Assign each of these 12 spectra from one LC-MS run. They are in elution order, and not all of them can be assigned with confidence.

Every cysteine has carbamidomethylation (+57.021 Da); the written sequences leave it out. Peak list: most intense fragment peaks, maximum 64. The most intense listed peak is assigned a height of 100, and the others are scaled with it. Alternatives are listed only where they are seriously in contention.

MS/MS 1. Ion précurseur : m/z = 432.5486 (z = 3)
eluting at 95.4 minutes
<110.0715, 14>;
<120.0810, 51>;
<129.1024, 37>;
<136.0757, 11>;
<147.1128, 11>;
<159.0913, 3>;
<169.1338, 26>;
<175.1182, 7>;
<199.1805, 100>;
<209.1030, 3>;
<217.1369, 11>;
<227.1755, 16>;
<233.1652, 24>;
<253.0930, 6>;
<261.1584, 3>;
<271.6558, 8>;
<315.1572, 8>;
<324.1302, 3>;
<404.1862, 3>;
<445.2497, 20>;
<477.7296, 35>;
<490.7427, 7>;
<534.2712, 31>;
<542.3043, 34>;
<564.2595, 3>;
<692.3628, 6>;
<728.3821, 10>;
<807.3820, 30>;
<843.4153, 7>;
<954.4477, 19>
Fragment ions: 175.1182 is y1+; 445.2497 is y4+; 542.3043 is y5+; 271.6558 is y5++; 728.3821 is y6+; 843.4153 is y7+; 490.7427 is y8++; 217.1369 is a2+; 324.1302 is internal AHD; 110.0715 is Imm-H; 159.0913 is Imm-W
Candidate: LMAHDWPGNVR
Confidence: 99%
Lower-ranked matches: -
Formula: C57H86N18O15S
Error: -0.1 ppm
Explained intensity: 23%
Species: Pseudomonas putida
Precursor neutral mass: 1294.624 Da
Residues whose order the peaks leave open: L1-A3, G8-V10

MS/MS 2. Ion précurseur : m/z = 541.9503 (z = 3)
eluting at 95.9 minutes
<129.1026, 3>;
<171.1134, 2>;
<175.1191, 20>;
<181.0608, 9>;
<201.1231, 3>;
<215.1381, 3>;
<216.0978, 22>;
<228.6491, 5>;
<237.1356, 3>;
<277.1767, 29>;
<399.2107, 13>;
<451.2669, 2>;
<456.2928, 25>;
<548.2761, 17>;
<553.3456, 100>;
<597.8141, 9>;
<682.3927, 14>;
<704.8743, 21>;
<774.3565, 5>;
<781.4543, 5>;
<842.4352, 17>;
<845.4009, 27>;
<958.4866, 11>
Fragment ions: 175.1191 is y1+; 399.2107 is y3+; 845.4009 is y7+; 958.4866 is y8+; 548.2761 is y9++; 597.8141 is y10++; 704.8743 is y12++; 216.0978 is b2+; 451.2669 is internal TIVH
Candidate: SQTIVHIANNFSHR
Confidence: 99%
Lower-ranked matches: -
Formula: C70H110N24O21
Error: +0.8 ppm
Explained intensity: 39%
Species: Pseudomonas putida
Precursor neutral mass: 1622.829 Da
Residues whose order the peaks leave open: S1-Q2, T3-I4, A8-F11, S12-H13

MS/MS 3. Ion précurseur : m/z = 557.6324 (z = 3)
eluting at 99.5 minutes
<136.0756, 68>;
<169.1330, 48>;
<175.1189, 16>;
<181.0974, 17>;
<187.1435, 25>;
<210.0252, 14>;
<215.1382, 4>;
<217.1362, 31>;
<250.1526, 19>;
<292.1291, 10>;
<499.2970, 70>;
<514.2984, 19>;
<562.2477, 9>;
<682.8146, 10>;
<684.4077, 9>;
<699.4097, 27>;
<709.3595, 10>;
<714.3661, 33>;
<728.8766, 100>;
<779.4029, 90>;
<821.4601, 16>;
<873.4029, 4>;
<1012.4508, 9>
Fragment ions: 175.1189 is y1+; 499.2970 is y4+; 250.1526 is y4++; 699.4097 is y6+; 728.8766 is y14++; 779.4029 is y15++; 215.1382 is b2+; 873.4029 is b9+; 187.1435 is a2+
Candidate: ITGSDRGDAVSLPLNR
Confidence: 90%
Lower-ranked matches: -
Formula: C69H119N23O25
Error: +0.4 ppm
Explained intensity: 54%
Species: Pseudomonas putida
Precursor neutral mass: 1669.875 Da
Residues whose order the peaks leave open: G3-A9, S11-L12, P13-N15

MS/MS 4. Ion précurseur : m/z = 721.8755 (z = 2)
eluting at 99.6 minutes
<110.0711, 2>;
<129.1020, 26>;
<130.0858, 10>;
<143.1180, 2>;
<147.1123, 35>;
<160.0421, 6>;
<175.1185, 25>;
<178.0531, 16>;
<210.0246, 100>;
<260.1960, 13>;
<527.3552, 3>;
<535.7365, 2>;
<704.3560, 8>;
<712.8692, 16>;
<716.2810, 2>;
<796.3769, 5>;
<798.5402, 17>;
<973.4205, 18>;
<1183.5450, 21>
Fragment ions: 147.1123 is y1+; 260.1960 is y2+; 527.3552 is y5+; 716.2810 is b6+; 973.4205 is b9+; 535.7365 is b10++; 1183.5450 is b11+; 129.1020 is y1-H2O+; 130.0858 is y1-NH3+; 712.8692 is prec-H2O++
Candidate: EREADDSIGPLIK
Confidence: 99%
Lower-ranked matches: -
Formula: C61H103N17O23
Error: -3.3 ppm
Explained intensity: 45%
Species: Pseudomonas putida
Precursor neutral mass: 1441.736 Da
Residues whose order the peaks leave open: E1-D6, S7-I8

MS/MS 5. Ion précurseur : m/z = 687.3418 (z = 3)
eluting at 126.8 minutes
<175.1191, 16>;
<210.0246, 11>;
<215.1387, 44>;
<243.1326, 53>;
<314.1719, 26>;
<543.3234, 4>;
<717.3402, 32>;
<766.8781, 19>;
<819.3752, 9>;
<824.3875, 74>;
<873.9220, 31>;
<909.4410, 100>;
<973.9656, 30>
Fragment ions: 175.1191 is y1+; 717.3402 is y12++; 766.8781 is y13++; 824.3875 is y14++; 873.9220 is y15++; 909.4410 is y16++; 973.9656 is y17++; 243.1326 is b2+; 314.1719 is b3+; 215.1387 is a2+
Candidate: IEAVDVTVEQGMREQAER
Confidence: 90%
Lower-ranked matches: -
Formula: C84H142N26O32S
Error: +1.5 ppm
Explained intensity: 94%
Species: Pseudomonas putida
Precursor neutral mass: 2059.004 Da
Residues whose order the peaks leave open: T7-E17

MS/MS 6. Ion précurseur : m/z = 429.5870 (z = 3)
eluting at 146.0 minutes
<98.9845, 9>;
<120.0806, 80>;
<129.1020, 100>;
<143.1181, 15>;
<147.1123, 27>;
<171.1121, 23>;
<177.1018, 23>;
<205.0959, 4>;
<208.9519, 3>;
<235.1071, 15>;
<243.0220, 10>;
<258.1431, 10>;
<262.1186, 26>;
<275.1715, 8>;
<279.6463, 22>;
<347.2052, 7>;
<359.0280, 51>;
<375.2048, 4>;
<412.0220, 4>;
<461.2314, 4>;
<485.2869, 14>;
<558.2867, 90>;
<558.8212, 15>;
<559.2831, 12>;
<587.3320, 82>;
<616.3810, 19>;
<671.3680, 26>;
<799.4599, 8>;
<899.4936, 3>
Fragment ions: 147.1123 is y1+; 275.1715 is y2+; 461.2314 is y4+; 558.2867 is y5+; 279.6463 is y5++; 671.3680 is y6+; 799.4599 is y7+; 485.2869 is y9++; 558.8212 is y10++; 587.3320 is y11++; 171.1121 is b2+; 375.2048 is b4+; 616.3810 is b6+; 129.1020 is y1-H2O+; 258.1431 is y2-NH3+; 143.1181 is a2+; 347.2052 is a4+; 177.1018 is internal GF-CO; 205.0959 is internal GF; 262.1186 is internal GFG; 120.0806 is Imm-F
Candidate: IGFGLKLPGEQK
Confidence: 99%
Lower-ranked matches: -
Formula: C60H99N15O16
Error: -0.2 ppm
Explained intensity: 85%
Species: Pseudomonas putida
Precursor neutral mass: 1285.739 Da
Residues whose order the peaks leave open: G9-E10

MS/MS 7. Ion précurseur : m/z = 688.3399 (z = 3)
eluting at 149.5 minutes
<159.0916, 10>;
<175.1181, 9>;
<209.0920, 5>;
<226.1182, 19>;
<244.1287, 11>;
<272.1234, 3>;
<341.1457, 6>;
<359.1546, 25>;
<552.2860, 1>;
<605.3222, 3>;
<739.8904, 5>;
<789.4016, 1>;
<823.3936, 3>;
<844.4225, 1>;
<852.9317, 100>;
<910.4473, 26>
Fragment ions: 175.1181 is y1+; 605.3222 is y5+; 823.3936 is y7+; 739.8904 is y13++; 852.9317 is y15++; 910.4473 is y16++; 244.1287 is b2+; 359.1546 is b3+; 844.4225 is y15-NH3++; 226.1182 is b2-H2O+; 341.1457 is b3-H2O+
Candidate: DKDPETGRDLLSMTLTDR
Confidence: 90%
Lower-ranked matches: -
Formula: C84H143N25O33S
Error: -1.1 ppm
Explained intensity: 91%
Species: Pseudomonas putida
Precursor neutral mass: 2061.998 Da
Residues whose order the peaks leave open: D1-K2, P4-E5, T6-L11, S12-M13, T14-D17

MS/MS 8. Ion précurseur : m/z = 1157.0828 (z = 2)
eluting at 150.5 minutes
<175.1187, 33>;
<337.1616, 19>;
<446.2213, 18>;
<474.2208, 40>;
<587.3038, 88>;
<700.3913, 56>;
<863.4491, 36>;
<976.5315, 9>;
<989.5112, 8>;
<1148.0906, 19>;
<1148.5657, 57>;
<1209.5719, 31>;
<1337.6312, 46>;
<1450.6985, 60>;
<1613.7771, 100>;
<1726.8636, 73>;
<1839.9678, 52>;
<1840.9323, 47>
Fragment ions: 175.1187 is y1+; 1209.5719 is y10+; 1337.6312 is y11+; 1613.7771 is y13+; 1726.8636 is y14+; 337.1616 is b4+; 474.2208 is b5+; 587.3038 is b6+; 700.3913 is b7+; 863.4491 is b8+; 976.5315 is b9+; 1148.5657 is prec-NH3++
Candidate: AAGHHLLYLQSNAEYELIDR
Confidence: 90%
Lower-ranked matches: -
Formula: C103H157N29O32
Error: -1.7 ppm
Explained intensity: 74%
Species: Pseudomonas putida
Precursor neutral mass: 2312.151 Da
Residues whose order the peaks leave open: A1-H4, S11-D19

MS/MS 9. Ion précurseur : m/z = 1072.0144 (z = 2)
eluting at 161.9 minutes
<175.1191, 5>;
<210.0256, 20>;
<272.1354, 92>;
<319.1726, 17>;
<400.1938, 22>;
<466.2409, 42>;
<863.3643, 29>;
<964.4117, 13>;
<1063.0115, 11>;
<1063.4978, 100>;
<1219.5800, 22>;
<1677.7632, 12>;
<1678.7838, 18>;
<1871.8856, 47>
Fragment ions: 175.1191 is y1+; 466.2409 is y3+; 1871.8856 is y15+; 272.1354 is b2+; 1063.0115 is prec-H2O++; 1063.4978 is prec-NH3++
Candidate: RDPELYAQLSNFQDQYR
Confidence: 60%
Lower-ranked matches: -
Precursor neutral mass: 2142.014 Da

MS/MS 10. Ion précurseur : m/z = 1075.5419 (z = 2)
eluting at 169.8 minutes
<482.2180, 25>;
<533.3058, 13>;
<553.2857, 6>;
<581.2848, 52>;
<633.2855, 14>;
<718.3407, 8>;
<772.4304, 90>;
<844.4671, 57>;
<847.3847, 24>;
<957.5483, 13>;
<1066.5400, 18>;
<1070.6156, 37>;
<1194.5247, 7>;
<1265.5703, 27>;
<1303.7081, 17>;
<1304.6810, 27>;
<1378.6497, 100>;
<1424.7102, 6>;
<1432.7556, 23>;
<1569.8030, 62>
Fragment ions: 533.3058 is y4+; 772.4304 is y7+; 1303.7081 is y12+; 1432.7556 is y13+; 1569.8030 is y14+; 482.2180 is b4+; 581.2848 is b5+; 718.3407 is b6+; 847.3847 is b7+; 1194.5247 is b10+; 1265.5703 is b11+; 633.2855 is b11++; 1378.6497 is b12+; 553.2857 is a5+; 1066.5400 is prec-H2O++
Candidate: IACHVHEFAEALPAASWLK
Confidence: 90%
Lower-ranked matches: -
Formula: C99H148N26O26S
Error: -4.0 ppm
Explained intensity: 78%
Species: Pseudomonas putida
Precursor neutral mass: 2149.069 Da
Residues whose order the peaks leave open: I1-H4, F8-E10, P13-A15, S16-K19

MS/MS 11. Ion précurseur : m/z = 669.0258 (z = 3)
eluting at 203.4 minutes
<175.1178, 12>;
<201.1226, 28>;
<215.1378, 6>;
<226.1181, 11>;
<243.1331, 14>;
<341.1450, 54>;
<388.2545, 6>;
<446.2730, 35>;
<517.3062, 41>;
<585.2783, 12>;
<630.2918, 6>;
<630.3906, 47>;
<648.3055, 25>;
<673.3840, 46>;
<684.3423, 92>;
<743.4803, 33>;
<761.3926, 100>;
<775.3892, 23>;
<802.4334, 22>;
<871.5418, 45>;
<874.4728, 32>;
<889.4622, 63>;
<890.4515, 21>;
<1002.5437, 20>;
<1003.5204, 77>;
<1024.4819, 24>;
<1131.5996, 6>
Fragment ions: 388.2545 is y4+; 673.3840 is y7+; 802.4334 is y8+; 889.4622 is y9+; 1002.5437 is y10+; 1131.5996 is y11+; 648.3055 is b6+; 761.3926 is b7+; 874.4728 is b8+; 1003.5204 is b9+; 630.2918 is b6-H2O+; 201.1226 is internal LS; 215.1378 is internal TI; 243.1331 is internal IE
Candidate: RGFDATIIELSEGEVAGIK
Confidence: 90%
Lower-ranked matches: -
Formula: C88H145N23O30
Error: +1.4 ppm
Explained intensity: 50%
Species: Pseudomonas putida
Precursor neutral mass: 2004.056 Da
Residues whose order the peaks leave open: R1-T6, G13-V15, A16-K19

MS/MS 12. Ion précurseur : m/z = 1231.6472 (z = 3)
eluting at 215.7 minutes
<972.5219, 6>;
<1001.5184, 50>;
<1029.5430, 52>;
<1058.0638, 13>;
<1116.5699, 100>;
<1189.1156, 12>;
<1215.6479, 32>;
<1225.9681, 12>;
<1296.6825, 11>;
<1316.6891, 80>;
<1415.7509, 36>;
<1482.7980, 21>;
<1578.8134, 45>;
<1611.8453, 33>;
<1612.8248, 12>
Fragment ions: 972.5219 is y11+; 1029.5430 is y12+; 1116.5699 is y13+; 1215.6479 is y14+; 1316.6891 is y15+; 1415.7509 is y16+; 1578.8134 is y17+; 1296.6825 is b11+; 1482.7980 is b13+; 1611.8453 is b14+; 1001.5184 is b17++; 1058.0638 is b18++; 1189.1156 is b20++; 1225.9681 is prec-NH3+++
Candidate: MVVRQPLELTESVEKFDIYVTVSGGGVSGQAGAIR
Confidence: 90%
Lower-ranked matches: -
Formula: C162H266N44O52S
Error: -1.2 ppm
Explained intensity: 98%
Species: Pseudomonas putida
Precursor neutral mass: 3691.920 Da
Residues whose order the peaks leave open: M1-E11, S12-V13, K15-D17, G25-R35

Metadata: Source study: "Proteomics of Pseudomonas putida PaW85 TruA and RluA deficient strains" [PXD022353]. Taxonomy: Pseudomonas putida KT2440. Conditions of this sample: strain: PaW85 (KT2440 isogenic); material: whole cells; genotype: rluA deletion; medium: M9 glucose + casamino acids; time: mid-log phase. The protein sample was treated with trypsin for digestion. The instrument was LTQ Orbitrap XL.